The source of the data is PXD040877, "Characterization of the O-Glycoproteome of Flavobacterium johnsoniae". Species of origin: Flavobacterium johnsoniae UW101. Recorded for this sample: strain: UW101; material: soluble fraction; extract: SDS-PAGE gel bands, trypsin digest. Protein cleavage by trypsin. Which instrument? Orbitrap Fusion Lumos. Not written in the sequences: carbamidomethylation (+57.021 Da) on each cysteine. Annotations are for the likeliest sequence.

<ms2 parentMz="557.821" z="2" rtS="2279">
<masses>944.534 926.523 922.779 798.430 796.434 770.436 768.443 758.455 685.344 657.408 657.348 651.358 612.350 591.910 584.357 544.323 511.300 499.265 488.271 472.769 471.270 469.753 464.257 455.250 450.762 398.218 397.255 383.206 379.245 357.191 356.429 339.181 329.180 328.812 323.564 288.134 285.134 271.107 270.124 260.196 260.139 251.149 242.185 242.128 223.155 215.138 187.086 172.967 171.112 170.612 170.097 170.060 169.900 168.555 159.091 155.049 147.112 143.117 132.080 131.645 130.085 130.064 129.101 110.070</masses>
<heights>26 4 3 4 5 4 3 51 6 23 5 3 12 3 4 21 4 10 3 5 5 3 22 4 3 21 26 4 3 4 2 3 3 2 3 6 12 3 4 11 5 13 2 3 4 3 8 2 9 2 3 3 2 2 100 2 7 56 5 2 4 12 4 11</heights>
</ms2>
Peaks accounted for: 147.11 is y1 +K; 260.20 is y2 +L; 397.26 is y3 +H; 544.32 is y4 +F; 657.41 is y5 +L; 758.46 is y6 +T; 944.53 is y7 +W; 472.77 is y7(2+); 171.11 is b2 +GL; 357.19 is b3 +W; 129.10 is y1-H2O; 130.09 is y1-NH3; 242.19 is y2-H2O; 379.25 is y3-H2O; 926.52 is y7-H2O; 464.26 is y7-NH3(2+); 339.18 is b3-H2O; 143.12 is a2; 215.14 is TL internal; 223.16 is HL-CO internal; 251.15 is HL internal; 260.14 is WT-CO internal; 270.12 is WT-H2O internal; 285.13 is FH internal; 288.13 is WT internal; 398.22 is LFH internal; 499.27 is TLFH internal; 511.30 is LFHL internal; 110.07 is imm H; 159.09 is imm W
Match: GLWTLFHLK (prob. 0.99)
Elemental formula: C56H83N13O11